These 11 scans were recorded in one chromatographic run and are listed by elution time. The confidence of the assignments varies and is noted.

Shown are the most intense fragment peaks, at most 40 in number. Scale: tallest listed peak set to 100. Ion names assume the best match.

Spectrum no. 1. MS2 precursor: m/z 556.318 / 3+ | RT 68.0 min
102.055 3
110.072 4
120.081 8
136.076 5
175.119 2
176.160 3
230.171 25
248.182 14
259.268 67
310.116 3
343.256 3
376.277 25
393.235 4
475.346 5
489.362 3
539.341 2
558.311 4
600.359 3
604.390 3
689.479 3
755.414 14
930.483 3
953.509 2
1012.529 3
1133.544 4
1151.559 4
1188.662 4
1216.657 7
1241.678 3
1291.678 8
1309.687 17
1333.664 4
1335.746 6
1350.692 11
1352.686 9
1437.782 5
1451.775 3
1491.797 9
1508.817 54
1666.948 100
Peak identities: -
Likeliest peptide: unassigned

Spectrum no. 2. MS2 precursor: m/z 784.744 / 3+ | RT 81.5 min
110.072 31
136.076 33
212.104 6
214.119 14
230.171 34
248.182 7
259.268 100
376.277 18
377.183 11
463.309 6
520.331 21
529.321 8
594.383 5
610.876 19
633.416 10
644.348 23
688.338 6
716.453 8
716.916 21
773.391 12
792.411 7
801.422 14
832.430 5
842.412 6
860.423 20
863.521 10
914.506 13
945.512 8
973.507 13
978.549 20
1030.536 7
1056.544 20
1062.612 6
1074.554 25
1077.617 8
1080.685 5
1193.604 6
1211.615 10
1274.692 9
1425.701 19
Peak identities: {"y1": 376.277, "y2": 463.309, "y3": 520.331, "y4": 633.416, "b3": 529.321, "b4": 644.348, "b5": 773.391, "b6": 860.423, "b7": 973.507, "b8": 1074.554, "b9": 1211.615, "b11": 1425.701, "y5-64": 716.453, "y6-64": 863.521, "y7-64": 978.549, "y8-64": 1077.617, "b6-18": 842.412, "b8-18": 1056.544, "b9-18": 1193.604, "a6": 832.430, "a7": 945.512, "immonium H": 110.072, "tag ion": 230.171}
Likeliest peptide: (+229.16)-EGLN(+0.98)ESITHVDFM(+15.99)IGSK(+229.16)
Posterior probability: 99%
Alternatives: n/a

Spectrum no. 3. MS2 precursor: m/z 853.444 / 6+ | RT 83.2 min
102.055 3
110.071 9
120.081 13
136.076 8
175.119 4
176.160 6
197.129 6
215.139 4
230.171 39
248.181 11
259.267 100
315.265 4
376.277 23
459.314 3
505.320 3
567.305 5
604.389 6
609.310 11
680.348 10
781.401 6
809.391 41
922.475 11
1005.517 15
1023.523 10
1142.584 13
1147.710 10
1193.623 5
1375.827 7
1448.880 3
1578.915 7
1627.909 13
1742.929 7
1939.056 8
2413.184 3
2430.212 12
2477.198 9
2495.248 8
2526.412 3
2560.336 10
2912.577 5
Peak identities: {"y1": 376.277, "y2": 505.320, "y3": 604.389, "y6": 1147.710, "y8": 1375.827, "y10": 1627.909, "y11": 1742.929, "y13": 1939.056, "y16": 2526.412, "y20": 2912.577, "b3": 609.310, "b4": 680.348, "b5": 809.391, "b6": 922.475, "b7": 1023.523, "b9": 1193.623, "b7-18": 1005.517, "a5": 781.401, "int. PV": 197.129, "int. IT": 215.139, "int. TK(+229.16)": 459.314, "immonium E": 102.055, "immonium H": 110.071, "immonium F": 120.081, "immonium Y": 136.076, "tag ion": 230.171}
Likeliest peptide: (+229.16)-TYDAEITLGFSTTTEDQTGETVETK(+229.16)PVN(+0.98)HDIDK(+229.16)ADVEK(+229.16)
Posterior probability: 85%
Alternatives: n/a

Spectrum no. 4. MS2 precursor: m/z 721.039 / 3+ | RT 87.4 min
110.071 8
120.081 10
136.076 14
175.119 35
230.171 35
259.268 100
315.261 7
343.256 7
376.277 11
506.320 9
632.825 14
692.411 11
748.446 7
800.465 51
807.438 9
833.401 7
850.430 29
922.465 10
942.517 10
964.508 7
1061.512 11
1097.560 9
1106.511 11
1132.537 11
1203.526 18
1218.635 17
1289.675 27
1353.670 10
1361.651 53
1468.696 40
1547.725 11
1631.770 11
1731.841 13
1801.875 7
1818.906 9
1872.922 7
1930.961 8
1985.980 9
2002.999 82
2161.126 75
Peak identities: {"y1": 175.119, "y6": 692.411, "y7": 807.438, "y8": 922.465, "b5": 850.430, "b9": 1353.670, "b10": 1468.696, "b11": 1631.770, "b13": 1801.875, "b15": 1985.980, "b5-17": 833.401, "immonium F": 120.081, "immonium Y": 136.076, "tag ion": 230.171}
Likeliest peptide: (+229.16)-GERYDQFIDDYVALAR isolated at M+1
Posterior probability: 85%
Alternatives: n/a

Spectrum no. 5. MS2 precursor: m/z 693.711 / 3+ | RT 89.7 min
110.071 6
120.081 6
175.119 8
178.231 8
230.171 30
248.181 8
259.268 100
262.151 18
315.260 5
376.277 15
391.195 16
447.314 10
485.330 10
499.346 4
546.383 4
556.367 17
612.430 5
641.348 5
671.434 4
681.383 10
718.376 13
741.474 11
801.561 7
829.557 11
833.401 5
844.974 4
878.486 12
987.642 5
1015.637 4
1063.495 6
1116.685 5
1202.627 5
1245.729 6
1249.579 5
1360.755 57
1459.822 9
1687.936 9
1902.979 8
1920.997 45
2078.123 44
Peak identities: {"y1": 175.119, "y2": 262.151, "y3": 391.195, "y6": 718.376, "y7": 833.401, "y9": 1063.495, "y10": 1249.579, "b3": 829.557, "b4": 1015.637, "b5": 1116.685, "b6": 1245.729, "b7": 1360.755, "b8": 1459.822, "b10": 1687.936, "a1": 315.260, "a3": 801.561, "a4": 987.642, "prec": 2078.123, "tag ion": 230.171}
Likeliest peptide: (+229.16)-IK(+229.16)EWTEDVLDESR isolated at M+1
Posterior probability: 99%
Alternatives: n/a

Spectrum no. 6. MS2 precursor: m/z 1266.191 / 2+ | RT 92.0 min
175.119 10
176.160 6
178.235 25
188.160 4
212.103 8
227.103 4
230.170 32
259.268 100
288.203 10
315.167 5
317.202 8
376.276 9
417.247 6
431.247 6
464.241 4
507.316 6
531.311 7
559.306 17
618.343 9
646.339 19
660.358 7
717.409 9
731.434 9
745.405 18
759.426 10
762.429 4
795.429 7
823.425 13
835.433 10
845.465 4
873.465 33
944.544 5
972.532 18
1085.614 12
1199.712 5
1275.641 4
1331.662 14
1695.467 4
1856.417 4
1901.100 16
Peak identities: {"y1": 175.119, "y2": 288.203, "y3": 417.247, "y7": 835.433, "y12": 1331.662, "b1": 317.202, "b3": 431.247, "b4": 559.306, "b5": 646.339, "b6": 745.405, "b7": 873.465, "b8": 972.532, "b9": 1085.614, "a4": 531.311, "a5": 618.343, "a6": 717.409, "a7": 845.465, "a8": 944.544, "int. QSV": 315.167, "tag ion": 230.170}
Likeliest peptide: (+229.16)-SGGQSVQVIIGPNVEFAAEELR isolated at M+2
Posterior probability: 99%
Alternatives: n/a

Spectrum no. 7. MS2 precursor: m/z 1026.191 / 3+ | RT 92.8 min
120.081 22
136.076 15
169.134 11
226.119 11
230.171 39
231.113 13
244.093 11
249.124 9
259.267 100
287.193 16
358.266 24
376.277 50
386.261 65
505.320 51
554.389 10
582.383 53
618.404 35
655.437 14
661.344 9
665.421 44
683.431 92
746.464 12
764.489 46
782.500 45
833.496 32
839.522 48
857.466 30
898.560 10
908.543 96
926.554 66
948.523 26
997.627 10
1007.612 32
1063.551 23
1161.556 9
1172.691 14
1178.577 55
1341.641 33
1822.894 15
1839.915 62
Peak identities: {"y1": 376.277, "y2": 505.320, "y3": 618.404, "y4": 746.464, "y5": 833.496, "y6": 948.523, "y7": 1063.551, "y8": 1178.577, "y9": 1341.641, "b1": 287.193, "b2": 386.261, "b4": 582.383, "b5": 683.431, "b6": 782.500, "b7": 839.522, "b8": 926.554, "b10": 1172.691, "y8-17": 1161.556, "b5-18": 665.421, "b6-18": 764.489, "b8-18": 908.543, "b9-18": 1007.612, "a2": 358.266, "a4": 554.389, "a5": 655.437, "a8": 898.560, "int. FT-18": 231.113, "int. DQ": 244.093, "int. FT": 249.124, "immonium F": 120.081, "immonium Y": 136.076, "tag ion": 230.171}
Likeliest peptide: (+229.16)-GVPVTVGSVFTADQFYN(+0.98)DDSQIEK(+229.16) isolated at M+1
Posterior probability: 90%
Alternatives: n/a

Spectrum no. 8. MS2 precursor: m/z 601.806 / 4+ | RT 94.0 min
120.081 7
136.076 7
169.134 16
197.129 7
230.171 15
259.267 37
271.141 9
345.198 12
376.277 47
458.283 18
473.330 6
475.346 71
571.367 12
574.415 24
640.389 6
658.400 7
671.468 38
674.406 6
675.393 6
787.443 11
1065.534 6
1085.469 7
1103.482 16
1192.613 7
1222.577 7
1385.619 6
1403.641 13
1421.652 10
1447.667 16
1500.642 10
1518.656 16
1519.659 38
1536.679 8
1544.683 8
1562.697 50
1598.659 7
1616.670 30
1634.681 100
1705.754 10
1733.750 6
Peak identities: {"y1": 376.277, "y2": 475.346, "y3": 574.415, "y4": 671.468, "y9": 1192.613, "b1": 345.198, "b2": 458.283, "b3": 571.367, "b4": 658.400, "b5": 787.443, "b7": 1065.534, "b11": 1519.659, "b12": 1634.681, "b13": 1733.750, "b4-18": 640.389, "b12-18": 1616.670, "a13": 1705.754, "int. VP-28": 169.134, "int. VP": 197.129, "immonium F": 120.081, "immonium Y": 136.076, "tag ion": 230.171}
Likeliest peptide: (+229.16)-DLLSEYDFPGDDVPVVK(+229.16) + a calcium ion in place of two protons (+37.947 Da) (site open)
Posterior probability: 90%
Alternatives: n/a

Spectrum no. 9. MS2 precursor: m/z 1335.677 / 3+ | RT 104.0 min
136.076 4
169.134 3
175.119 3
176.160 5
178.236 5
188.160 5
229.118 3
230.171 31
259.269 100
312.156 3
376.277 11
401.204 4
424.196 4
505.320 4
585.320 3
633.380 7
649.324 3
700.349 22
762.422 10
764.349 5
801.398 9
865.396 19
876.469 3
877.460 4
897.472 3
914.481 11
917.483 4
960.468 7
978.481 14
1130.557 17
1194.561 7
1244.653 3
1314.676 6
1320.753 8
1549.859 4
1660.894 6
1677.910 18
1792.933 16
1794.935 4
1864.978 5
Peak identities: {"y1": 376.277, "y2": 505.320, "y3": 633.380, "y4": 762.422, "y5": 876.469, "y7": 1320.753, "y10": 1677.910, "y11": 1792.933, "b4": 649.324, "b5": 764.349, "b6": 865.396, "b7": 978.481, "b9": 1194.561, "y10-17": 1660.894, "b4-64": 585.320, "b5-64": 700.349, "b6-64": 801.398, "b7-64": 914.481, "b7-18": 960.468, "b9-64": 1130.557, "b11-64": 1314.676, "int. TDLA": 401.204, "immonium Y": 136.076, "tag ion": 230.171}
Likeliest peptide: (+229.16)-GM(+15.99)SQDTITDLATEIGSYLAN(+0.98)EVESK(+229.16)NEQEK(+229.16)
Posterior probability: 80%
Alternatives: (+229.16)-GM(+15.99)SQDTITDLATEIGSYLANEVESK(+229.16)NEQEK(+229.16) isolated at M+1 (5%); (+229.16)-GM(+15.99)SQDTITDLATEIGSYLANEVESK(+229.16)N(+0.98)EQEK(+229.16) (5%)

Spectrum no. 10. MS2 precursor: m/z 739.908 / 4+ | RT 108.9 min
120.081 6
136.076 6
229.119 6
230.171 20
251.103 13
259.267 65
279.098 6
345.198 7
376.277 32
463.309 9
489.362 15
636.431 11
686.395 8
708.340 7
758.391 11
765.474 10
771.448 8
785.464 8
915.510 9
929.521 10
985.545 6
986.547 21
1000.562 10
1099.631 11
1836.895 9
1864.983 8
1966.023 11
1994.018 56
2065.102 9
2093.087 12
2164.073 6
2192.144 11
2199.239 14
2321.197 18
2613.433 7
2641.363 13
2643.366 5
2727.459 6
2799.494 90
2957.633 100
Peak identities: {"y1": 376.277, "y2": 489.362, "y3": 636.431, "y4": 765.474, "y14": 2199.239, "b1": 345.198, "b6": 758.391, "b13": 1864.983, "b14": 1994.018, "b15": 2093.087, "b16": 2192.144, "b17": 2321.197, "a14": 1966.023, "a15": 2065.102, "immonium F": 120.081, "tag ion": 230.171}
Likeliest peptide: (+229.16)-DVAGADEEK(+229.16)QELVEVVEFLK(+229.16) + a sodium ion in place of a proton (+21.982 Da) (site open)
Posterior probability: 40%
Alternatives: n/a

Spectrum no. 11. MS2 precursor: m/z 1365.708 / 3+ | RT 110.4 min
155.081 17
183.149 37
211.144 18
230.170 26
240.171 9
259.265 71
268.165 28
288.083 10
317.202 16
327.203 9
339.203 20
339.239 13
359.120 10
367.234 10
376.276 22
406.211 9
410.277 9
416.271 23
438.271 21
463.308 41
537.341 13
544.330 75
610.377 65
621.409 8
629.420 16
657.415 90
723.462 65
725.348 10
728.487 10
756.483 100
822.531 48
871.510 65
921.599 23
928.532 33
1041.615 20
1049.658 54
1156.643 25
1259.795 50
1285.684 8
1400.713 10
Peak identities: {"y1": 376.276, "y2": 463.308, "y3": 610.377, "y4": 723.462, "y5": 822.531, "y6": 921.599, "y8": 1049.658, "y10": 1259.795, "b1": 317.202, "b2": 416.271, "b3": 544.330, "b4": 657.415, "b5": 756.483, "b6": 871.510, "b7": 928.532, "b8": 1041.615, "b9": 1156.643, "b10": 1285.684, "b11": 1400.713, "a4": 629.420, "a5": 728.487, "int. GP": 155.081, "int. PI-28": 183.149, "int. PI": 211.144, "int. GPI": 268.165, "int. N(+0.98)GD": 288.083, "int. GAVV": 327.203, "int. PIGA": 339.203, "int. AN(+0.98)GD": 359.120, "int. VGPI": 367.234, "int. PIGAV": 438.271, "int. PIGAVV": 537.341, "tag ion": 230.170}
Likeliest peptide: (+229.16)-SVQLVN(+0.98)GIDEDM(+15.99)NSYTVGPIVAN(+0.98)GDPIGAVVIFSK(+229.16)
Posterior probability: 75%
Alternatives: (+229.16)-SVQLVN(+0.98)GIDEDM(+15.99)N(+0.98)SYTVGPIVANGDPIGAVVIFSK(+229.16) (20%); (+229.16)-SVQLVN(+0.98)GIDEDM(+15.99)NSYTVGPIVANGDPIGAVVIFSK(+229.16) isolated at M+1 (5%)

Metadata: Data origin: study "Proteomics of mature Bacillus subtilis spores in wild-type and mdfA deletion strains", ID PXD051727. The specimen is from Bacillus subtilis PY79. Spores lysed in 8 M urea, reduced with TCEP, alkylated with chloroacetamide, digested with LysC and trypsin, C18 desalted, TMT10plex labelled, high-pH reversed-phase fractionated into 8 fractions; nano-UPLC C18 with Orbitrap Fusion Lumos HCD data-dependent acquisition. Sample conditions: strain: PY79; material: mature spores; extract: high pH reversed-phase peptide fraction; fraction: 3. Enzyme: trypsin.